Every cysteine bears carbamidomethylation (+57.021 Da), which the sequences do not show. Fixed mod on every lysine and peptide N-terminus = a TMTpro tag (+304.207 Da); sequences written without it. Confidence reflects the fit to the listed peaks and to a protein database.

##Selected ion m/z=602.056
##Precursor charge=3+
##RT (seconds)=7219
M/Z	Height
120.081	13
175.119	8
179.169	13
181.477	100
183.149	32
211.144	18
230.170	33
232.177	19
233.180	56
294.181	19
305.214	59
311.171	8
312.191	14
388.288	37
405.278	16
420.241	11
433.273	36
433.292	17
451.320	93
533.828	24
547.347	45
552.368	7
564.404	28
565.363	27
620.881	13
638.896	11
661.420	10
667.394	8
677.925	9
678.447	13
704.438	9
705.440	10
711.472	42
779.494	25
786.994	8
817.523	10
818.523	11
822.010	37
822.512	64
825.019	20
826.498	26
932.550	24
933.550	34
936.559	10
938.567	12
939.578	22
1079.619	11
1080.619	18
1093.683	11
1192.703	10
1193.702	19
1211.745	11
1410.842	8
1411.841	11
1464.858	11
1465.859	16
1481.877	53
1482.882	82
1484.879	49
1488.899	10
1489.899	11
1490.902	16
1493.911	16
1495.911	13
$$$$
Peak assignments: 451.320: y1 +K, 564.404: y2 +L, 711.472: y3 +F, 826.498: y4 +D, 939.578: y5 +L, 433.273: b1 +Q, 433.292: b2^2+ +K, 1093.683: b4 +LD, 547.347: b4^2+, 620.881: b5^2+ +F, 405.278: a1, 661.420: int. KLD, 120.081: immonium F, 305.214: intact tag
Putative IDs:
* QKLDFLK: 99%
Theoretical neutral mass: 1803.1440 Da
Explained intensity: 28%
Backbone bonds with an ion: 6 of 6
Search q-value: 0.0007
Protein: Transmembrane 9 superfamily member 2 (Tm9sf2, P58021)
Organism: Mus musculus
Observed mass: 1803.146 Da
Residues the ladder does not order: none

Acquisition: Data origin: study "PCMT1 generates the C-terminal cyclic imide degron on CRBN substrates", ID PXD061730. Species in the dataset: Homo sapiens and Mus musculus. The study tests whether the enzyme PCMT1 forms the C-terminal cyclic imide degron recognised by cereblon (CRBN), and how PCMT1 and CRBN regulate substrates such as GLUL and PPA1. The deposited runs are high-pH fractions of one TMT-multiplexed proteome of hippocampus from wild-type and Crbn knockout mice, with 4 mice per genotype. Conditions of this sample: run type: fraction series; material: hippocampus; tmt channels: wild type and Crbn knockout mice (4 each); fraction: 7. The protease used was trypsin. Fragment spectra were generated by HCD and measured on Orbitrap Eclipse.